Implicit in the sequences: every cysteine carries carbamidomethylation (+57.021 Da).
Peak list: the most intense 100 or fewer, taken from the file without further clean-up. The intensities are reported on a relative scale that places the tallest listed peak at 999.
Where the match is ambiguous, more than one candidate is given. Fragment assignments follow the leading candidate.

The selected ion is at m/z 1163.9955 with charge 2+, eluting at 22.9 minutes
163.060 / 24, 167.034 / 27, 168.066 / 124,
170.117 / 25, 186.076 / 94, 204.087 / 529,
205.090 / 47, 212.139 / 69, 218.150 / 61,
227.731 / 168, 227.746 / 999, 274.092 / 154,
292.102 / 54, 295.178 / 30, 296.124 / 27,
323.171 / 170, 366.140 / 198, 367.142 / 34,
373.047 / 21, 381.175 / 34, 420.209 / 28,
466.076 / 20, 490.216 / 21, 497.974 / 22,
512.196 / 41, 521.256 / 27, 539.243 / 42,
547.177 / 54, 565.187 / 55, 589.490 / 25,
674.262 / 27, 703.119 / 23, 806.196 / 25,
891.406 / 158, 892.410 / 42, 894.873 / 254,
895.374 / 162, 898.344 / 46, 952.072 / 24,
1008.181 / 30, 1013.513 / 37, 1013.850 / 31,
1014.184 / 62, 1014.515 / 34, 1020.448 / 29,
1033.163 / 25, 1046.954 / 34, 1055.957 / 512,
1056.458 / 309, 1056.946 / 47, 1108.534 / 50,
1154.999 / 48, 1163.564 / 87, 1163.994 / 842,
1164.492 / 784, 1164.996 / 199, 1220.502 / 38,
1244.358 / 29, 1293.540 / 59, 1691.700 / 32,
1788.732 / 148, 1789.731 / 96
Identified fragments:
* 218.15 = y2
* 296.12 = b3-H2O
* 323.17 = int PPQ
* 381.18 = int PPAD
* 420.21 = y4
* 521.26 = y5
* 539.24 = b5
* 891.41 = y9
* 892.41 = y9 isotope
* 894.87 = y18++
* 895.37 = y18++ isotope
* 1020.45 = y10
* 1046.95 = y21-H2O++
* 1055.96 = y21++
* 1056.46 = y21++ isotope
* 1163.99 = precursor++
* 1164.49 = precursor++ isotope
* 1165.00 = precursor++ 2nd isotope
* 1293.54 = y13
* 1691.70 = y17
* 1788.73 = y18
* 1789.73 = y18 isotope
Interpretation: ESPPQPPADDGSEEPGSETSDAK
Assignment confidence: 0.90
Mods: none
Chemical formula: C94H143N25O44
Precursor mass error: +1.9 ppm
Share of listed intensity explained: 54%
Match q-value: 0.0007
Measured neutral mass: 2325.976 Da

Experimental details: Protease for the digest: trypsin. How were the ions fragmented? By HCD.